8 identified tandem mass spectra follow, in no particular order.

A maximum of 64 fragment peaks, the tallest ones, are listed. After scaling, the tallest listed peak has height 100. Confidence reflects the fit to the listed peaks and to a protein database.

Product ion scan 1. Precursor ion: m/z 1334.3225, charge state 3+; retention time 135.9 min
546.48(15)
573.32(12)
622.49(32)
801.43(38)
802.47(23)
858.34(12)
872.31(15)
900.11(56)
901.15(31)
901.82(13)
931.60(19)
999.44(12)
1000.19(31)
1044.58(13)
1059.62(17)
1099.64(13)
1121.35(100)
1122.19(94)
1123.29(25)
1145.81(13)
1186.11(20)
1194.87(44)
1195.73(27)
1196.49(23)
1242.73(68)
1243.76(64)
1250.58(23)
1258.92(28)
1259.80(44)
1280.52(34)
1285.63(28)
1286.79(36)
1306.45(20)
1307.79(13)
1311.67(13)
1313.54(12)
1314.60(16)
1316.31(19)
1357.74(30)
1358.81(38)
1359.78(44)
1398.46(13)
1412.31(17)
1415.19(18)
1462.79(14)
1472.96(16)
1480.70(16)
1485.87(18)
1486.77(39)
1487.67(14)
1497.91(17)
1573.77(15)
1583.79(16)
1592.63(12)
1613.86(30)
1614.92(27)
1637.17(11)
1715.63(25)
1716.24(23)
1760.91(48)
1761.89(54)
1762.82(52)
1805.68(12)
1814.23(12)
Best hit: (+229.16)-EVDPSTGELQSLQM(+15.99)PESEGPSSLDPSQEGPTGLK(+229.16)
Posterior probability: 90%
Mods: a TMT 6/10/11-plex tag on the N-terminus, oxidation on M14 and a TMT 6/10/11-plex tag on K34
Calculated monoisotopic mass: 3999.9512 Da
Share of listed intensity explained: 43%
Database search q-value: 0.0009
From protein: Sequestosome-1 (SQSTM1, Q13501)
Protein positions: 345-378
Measured neutral mass: 3999.946 Da
Stretches of unproven order: E1-D3, P4-T6, G7-E8, L9-Q10, S11-L12, P15-E18, G19-L23, S26-E28, G29-T31, G32-K34
Peaks accounted for: 546.48: y3, 573.32: b3, 801.43: y6, 802.47: y6 isotope, 858.34: b6, 900.11: y16++, 1044.58: b8, 1121.35: y20++, 1145.81: y9, 1194.87: y21++, 1242.73: y10, 1243.76: y10 isotope, 1258.92: y22++, 1285.63: b10, 1357.74: y11, 1358.81: y24++, 1485.87: b12, 1613.86: b13, 1614.92: b13 isotope, 1760.91: b14, 1761.89: b14 isotope

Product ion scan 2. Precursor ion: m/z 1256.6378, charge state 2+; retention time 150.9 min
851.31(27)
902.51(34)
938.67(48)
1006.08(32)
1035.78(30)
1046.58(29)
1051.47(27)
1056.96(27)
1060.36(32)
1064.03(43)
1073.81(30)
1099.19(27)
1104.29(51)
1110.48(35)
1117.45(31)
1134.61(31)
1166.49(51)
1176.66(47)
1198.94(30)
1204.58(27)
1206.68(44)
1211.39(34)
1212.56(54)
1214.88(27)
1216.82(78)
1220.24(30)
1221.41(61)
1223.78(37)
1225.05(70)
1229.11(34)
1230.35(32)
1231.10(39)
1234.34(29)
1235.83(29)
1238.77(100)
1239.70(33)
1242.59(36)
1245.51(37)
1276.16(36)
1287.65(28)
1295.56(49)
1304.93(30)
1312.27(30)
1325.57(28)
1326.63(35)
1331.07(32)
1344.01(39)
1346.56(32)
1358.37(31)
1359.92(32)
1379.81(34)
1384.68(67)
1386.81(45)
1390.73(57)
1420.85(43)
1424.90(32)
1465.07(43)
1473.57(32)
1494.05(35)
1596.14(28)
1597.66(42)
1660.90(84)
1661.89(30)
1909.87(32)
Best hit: (+229.16)-EDGFFLLDEISLADDSVLER
Posterior probability: 90%
Mods: a TMT 6/10/11-plex tag on the N-terminus
Calculated monoisotopic mass: 2511.2584 Da
Share of listed intensity explained: 10%
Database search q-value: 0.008
From protein: Midasin (MDN1, Q9NU22)
Protein positions: 1461-1480
Measured neutral mass: 2511.261 Da
Stretches of unproven order: E1-L7, S11-D15, S16-R20
Peaks accounted for: 1051.47: b7, 1104.29: y10, 1166.49: b8, 1295.56: b9, 1346.56: y12, 1909.87: b15

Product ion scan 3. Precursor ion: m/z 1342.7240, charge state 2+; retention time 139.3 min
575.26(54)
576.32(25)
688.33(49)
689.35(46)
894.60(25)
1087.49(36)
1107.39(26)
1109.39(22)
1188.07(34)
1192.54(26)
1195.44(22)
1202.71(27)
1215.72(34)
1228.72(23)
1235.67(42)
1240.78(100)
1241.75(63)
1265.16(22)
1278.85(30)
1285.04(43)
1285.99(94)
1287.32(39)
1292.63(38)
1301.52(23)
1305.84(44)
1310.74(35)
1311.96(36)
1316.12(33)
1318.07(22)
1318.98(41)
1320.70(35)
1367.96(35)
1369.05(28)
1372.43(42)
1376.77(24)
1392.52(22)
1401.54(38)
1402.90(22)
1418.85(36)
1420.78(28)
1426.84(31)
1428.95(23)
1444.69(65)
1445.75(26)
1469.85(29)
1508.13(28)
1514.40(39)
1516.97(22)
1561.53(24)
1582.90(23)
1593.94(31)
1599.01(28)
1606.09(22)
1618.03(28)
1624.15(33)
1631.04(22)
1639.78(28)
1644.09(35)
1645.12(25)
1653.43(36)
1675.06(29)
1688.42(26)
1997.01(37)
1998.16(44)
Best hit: (+229.16)-ESEIPTSEIQTPSYGFSLLK(+229.16)
Posterior probability: 90%
Mods: a TMT 6/10/11-plex tag on the N-terminus and a TMT 6/10/11-plex tag on K20
Calculated monoisotopic mass: 2683.4362 Da
Share of listed intensity explained: 25%
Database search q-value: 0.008
From protein: Protein AHNAK2 (AHNAK2, Q8IVF2)
Protein positions: 5503-5522
Measured neutral mass: 2683.433 Da
Stretches of unproven order: E1-E3, P5-E8, Q10-T11, P12-K20
Peaks accounted for: 575.26: b3, 576.32: b3 isotope, 688.33: b4, 1215.72: b9, 1240.78: y9, 1241.75: y9 isotope, 1444.69: b11, 1445.75: b11 isotope, 1469.85: y11, 1582.90: y12, 1997.01: y16, 1998.16: y16 isotope

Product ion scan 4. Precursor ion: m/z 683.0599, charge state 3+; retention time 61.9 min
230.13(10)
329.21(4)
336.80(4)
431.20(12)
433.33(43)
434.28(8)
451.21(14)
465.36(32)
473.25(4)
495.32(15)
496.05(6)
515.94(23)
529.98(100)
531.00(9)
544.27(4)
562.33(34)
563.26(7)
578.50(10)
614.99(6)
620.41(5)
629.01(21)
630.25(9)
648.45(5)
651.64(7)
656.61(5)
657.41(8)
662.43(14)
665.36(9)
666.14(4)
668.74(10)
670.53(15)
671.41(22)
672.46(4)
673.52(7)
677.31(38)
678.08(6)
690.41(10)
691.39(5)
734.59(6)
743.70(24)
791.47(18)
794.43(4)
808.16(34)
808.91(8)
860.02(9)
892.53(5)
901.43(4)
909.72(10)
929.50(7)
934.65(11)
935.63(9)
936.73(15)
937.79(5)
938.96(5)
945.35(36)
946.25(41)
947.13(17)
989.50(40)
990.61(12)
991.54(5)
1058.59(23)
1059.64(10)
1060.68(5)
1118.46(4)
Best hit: (+229.16)-VK(+229.16)NEEPTTQEGK(+229.16)
Posterior probability: 99%
Mods: a TMT 6/10/11-plex tag on the N-terminus, a TMT 6/10/11-plex tag on K2 and a TMT 6/10/11-plex tag on K12
Calculated monoisotopic mass: 2046.1566 Da
Share of listed intensity explained: 58%
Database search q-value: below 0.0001
From protein: Cytospin-B (SPECC1, Q5M775)
Protein positions: 451-462
Measured neutral mass: 2046.158 Da
Stretches of unproven order: K2-E4, G11-K12
Peaks accounted for: 329.21: b1, 433.33: y2, 434.28: y2 isotope, 465.36: b4++, 495.32: y7++, 529.98: b5++, 544.27: y3-H2O, 562.33: y3, 563.26: y3 isotope, 578.50: b6++, 629.01: b7++, 670.53: b8-H2O++, 677.31: precursor-H2O+++, 690.41: y4, 691.39: y4 isotope, 743.70: b9++, 791.47: y5, 808.16: b10++, 860.02: y11++, 892.53: y6, 929.50: b4, 989.50: y7, 990.61: y7 isotope, 1058.59: b5, 1059.64: b5 isotope, 1118.46: y8

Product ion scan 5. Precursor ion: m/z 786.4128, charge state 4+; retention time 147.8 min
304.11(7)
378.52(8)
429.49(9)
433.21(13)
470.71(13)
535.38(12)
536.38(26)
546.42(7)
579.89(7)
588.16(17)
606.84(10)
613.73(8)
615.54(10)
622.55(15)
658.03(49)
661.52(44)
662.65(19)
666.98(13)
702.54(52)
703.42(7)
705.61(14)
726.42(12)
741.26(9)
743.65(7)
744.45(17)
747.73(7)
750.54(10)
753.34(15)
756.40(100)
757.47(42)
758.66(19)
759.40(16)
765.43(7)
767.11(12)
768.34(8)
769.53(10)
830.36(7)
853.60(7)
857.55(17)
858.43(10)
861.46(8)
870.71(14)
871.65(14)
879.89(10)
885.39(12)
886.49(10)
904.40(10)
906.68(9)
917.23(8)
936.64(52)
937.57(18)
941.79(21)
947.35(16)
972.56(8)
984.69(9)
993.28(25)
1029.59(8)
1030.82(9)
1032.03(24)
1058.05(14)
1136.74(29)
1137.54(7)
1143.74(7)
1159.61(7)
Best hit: (+229.16)-ADLNTITESSAALQNLIEGSEPILEER
Posterior probability: 99%
Mods: a TMT 6/10/11-plex tag on the N-terminus
Calculated monoisotopic mass: 3141.6244 Da
Share of listed intensity explained: 46%
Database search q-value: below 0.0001
From protein: Utrophin (UTRN, P46939)
Protein positions: 1599-1625
Measured neutral mass: 3141.622 Da
Stretches of unproven order: A1-T5, T7-S10, Q14-N15, P22-I23, E26-R27
Peaks accounted for: 304.11: y2, 433.21: y3, 546.42: y4, 579.89: y10++, 702.54: b12++, 726.42: b5-H2O, 744.45: b5, 756.40: y6, 757.47: y6 isotope, 759.40: b13++, 857.55: b6, 858.43: b6 isotope, 861.46: y15-H2O++, 870.71: y15++, 879.89: b15++, 885.39: y7, 936.64: b16++, 941.79: y17++, 972.56: y8, 993.28: b17++, 1029.59: y9, 1058.05: b18++, 1143.74: y21++

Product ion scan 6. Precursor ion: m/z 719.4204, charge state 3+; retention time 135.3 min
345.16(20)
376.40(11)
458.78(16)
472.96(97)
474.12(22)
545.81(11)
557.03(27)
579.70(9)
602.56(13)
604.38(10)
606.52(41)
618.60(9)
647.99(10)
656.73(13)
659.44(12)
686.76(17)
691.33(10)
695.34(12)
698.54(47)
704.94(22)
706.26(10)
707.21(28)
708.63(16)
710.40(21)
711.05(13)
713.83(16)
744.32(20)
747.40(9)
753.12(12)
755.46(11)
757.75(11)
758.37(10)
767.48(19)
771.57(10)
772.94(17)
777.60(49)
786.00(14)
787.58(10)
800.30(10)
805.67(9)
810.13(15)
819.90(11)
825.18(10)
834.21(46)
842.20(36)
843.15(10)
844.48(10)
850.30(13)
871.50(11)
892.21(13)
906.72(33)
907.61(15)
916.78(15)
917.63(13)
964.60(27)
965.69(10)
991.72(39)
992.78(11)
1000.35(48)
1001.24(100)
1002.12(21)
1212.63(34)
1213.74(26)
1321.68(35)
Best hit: (+229.16)-DELK(+229.16)PAVTQLLWER
Posterior probability: 99%
Mods: a TMT 6/10/11-plex tag on the N-terminus and a TMT 6/10/11-plex tag on K4
Calculated monoisotopic mass: 2155.2407 Da
Share of listed intensity explained: 36%
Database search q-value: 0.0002
From protein: Condensin complex subunit 1 (NCAPD2, Q15021)
Protein positions: 746-759
Measured neutral mass: 2155.239 Da
Stretches of unproven order: L3-K4, P5-A6, Q9-L10, W12-E13
Peaks accounted for: 345.16: b1, 472.96: b4++ or y7++, 557.03: b6++, 606.52: b7++, 647.99: b8-H2O++, 656.73: b8++, 777.60: b10++, 825.18: b11-H2O++, 834.21: b11++, 842.20: y12++, 844.48: y6, 906.72: y13++, 991.72: b13++, 1212.63: y10, 1213.74: y10 isotope

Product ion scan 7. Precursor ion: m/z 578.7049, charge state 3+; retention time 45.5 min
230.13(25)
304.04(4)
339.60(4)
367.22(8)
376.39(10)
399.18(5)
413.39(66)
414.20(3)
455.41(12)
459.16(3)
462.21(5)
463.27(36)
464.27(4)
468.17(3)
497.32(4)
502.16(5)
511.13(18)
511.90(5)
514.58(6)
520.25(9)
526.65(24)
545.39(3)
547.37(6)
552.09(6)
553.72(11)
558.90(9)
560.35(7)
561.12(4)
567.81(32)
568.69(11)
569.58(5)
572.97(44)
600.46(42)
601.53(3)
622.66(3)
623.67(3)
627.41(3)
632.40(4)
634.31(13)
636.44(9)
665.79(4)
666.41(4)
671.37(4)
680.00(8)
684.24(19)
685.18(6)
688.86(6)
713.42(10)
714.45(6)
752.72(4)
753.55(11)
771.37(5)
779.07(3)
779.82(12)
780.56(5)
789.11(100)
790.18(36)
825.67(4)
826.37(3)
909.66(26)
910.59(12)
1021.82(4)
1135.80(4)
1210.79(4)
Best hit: (+229.16)-HTK(+229.16)PVIHSK(+229.16)
Posterior probability: 99%
Mods: a TMT 6/10/11-plex tag on the N-terminus, a TMT 6/10/11-plex tag on K3 and a TMT 6/10/11-plex tag on K9
Calculated monoisotopic mass: 1733.0921 Da
Share of listed intensity explained: 46%
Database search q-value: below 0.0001
From protein: PHD finger protein 3 (PHF3, Q92576)
Protein positions: 490-498
Measured neutral mass: 1733.093 Da
Stretches of unproven order: P4-V5
Peaks accounted for: 367.22: b1, 376.39: y1, 413.39: b3++, 455.41: y6++, 463.27: y2, 464.27: y2 isotope, 558.90: b6-H2O++, 567.81: b6++, 572.97: precursor-H2O+++, 600.46: y3, 601.53: y3 isotope, 634.31: y7++, 636.44: b7++, 680.00: b8++, 713.42: y4, 714.45: y4 isotope, 825.67: b3, 909.66: y6, 910.59: y6 isotope, 1021.82: b5

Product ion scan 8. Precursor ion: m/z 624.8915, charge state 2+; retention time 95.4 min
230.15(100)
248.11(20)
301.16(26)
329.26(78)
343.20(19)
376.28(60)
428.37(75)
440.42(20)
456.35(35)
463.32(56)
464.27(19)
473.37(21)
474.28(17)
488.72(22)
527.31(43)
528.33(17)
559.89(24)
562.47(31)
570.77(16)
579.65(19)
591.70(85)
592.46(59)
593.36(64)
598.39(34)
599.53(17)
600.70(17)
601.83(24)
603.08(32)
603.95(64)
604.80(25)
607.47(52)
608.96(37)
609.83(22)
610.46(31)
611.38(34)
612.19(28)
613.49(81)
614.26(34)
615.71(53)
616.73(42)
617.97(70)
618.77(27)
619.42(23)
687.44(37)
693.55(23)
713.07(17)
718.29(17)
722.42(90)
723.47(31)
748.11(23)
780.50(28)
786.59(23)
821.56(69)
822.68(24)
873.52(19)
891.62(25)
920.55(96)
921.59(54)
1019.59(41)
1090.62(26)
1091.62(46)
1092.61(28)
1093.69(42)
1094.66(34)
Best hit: (+229.16)-VVVC(+57.02)VSK(+229.16)
Posterior probability: 99%
Mods: a TMT 6/10/11-plex tag on the N-terminus, carbamidomethylation on C4 and a TMT 6/10/11-plex tag on K7
Calculated monoisotopic mass: 1247.7677 Da
Share of listed intensity explained: 37%
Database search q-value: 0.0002
From protein: DNA topoisomerase 2-binding protein 1 (TOPBP1, Q92547)
Protein positions: 908-914
Measured neutral mass: 1247.768 Da
Stretches of unproven order: none
Peaks accounted for: 301.16: a1, 329.26: b1, 376.28: y1, 428.37: b2, 463.32: y2, 464.27: y2 isotope, 527.31: b3, 528.33: b3 isotope, 562.47: y3, 615.71: precursor-H2O++, 687.44: b4, 722.42: y4, 723.47: y4 isotope, 786.59: b5, 821.56: y5, 822.68: y5 isotope, 873.52: b6, 920.55: y6, 921.59: y6 isotope

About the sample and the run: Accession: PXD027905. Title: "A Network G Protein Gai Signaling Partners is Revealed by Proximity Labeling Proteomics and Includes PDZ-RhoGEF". This sample is of Homo sapiens origin. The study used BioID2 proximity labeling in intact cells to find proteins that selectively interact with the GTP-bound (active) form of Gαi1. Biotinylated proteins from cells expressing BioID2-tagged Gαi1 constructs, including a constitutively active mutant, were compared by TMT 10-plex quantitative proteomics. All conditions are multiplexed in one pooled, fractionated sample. Digestion was done with trypsin. Which instrument and fragmentation? Orbitrap Fusion and CID. Low-resolution MS/MS; allow 0.5 m/z on fragment masses.